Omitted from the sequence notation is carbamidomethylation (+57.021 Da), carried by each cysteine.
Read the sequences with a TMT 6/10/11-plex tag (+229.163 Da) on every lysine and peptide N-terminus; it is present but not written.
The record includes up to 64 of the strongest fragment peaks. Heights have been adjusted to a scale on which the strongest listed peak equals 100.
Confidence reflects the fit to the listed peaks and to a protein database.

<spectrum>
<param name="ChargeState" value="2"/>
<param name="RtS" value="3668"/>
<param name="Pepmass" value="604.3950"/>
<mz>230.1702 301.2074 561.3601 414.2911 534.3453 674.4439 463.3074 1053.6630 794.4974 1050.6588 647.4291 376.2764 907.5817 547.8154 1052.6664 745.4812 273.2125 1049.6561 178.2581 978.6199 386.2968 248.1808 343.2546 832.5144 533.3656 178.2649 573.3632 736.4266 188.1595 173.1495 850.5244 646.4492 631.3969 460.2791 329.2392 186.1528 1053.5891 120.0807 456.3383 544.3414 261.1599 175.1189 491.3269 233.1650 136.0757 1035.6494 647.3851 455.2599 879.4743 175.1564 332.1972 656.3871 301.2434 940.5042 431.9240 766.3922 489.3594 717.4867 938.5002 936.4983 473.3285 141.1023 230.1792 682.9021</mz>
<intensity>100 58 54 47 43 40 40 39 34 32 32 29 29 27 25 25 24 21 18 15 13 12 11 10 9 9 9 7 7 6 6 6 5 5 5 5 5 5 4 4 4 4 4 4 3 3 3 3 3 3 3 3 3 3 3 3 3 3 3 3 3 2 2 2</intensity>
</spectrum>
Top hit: ALFLASK, probability 95%
PTMs: only the fixed ones
Chemical formula: C52[13C]8H100N10[15N]2O13
Calculated mass: 1206.7742 Da
Precursor mass error: +1.0 ppm
Explained intensity: 65%
Neutral mass: 1206.775 Da
Order taken from the database: none
Fragment assignments: y1 = 376.2764, y2 = 463.3074, y3 = 534.3453, y4 = 647.4291, y5 = 794.4974, y6 = 907.5817, b1 = 301.2074, b2 = 414.2911, b3 = 561.3601, b4 = 674.4439, b5 = 745.4812, b6 = 832.5144, a1 = 273.2125, a2 = 386.2968, a3 = 533.3656, a4 = 646.4492, a5 = 717.4867, int. LF-CO = 233.1650, int. LF = 261.1599, int. FLA = 332.1972, imm(F) = 120.0807, cleaved tag = 230.1702

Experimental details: The sample was sourced from Cricetulus griseus. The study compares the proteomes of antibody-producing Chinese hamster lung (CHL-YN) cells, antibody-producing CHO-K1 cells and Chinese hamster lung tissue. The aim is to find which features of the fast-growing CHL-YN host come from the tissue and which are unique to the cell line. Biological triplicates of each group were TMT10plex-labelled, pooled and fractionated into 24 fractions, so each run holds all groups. Protein cleavage by trypsin. Which instrument and fragmentation? Orbitrap Fusion Lumos and HCD.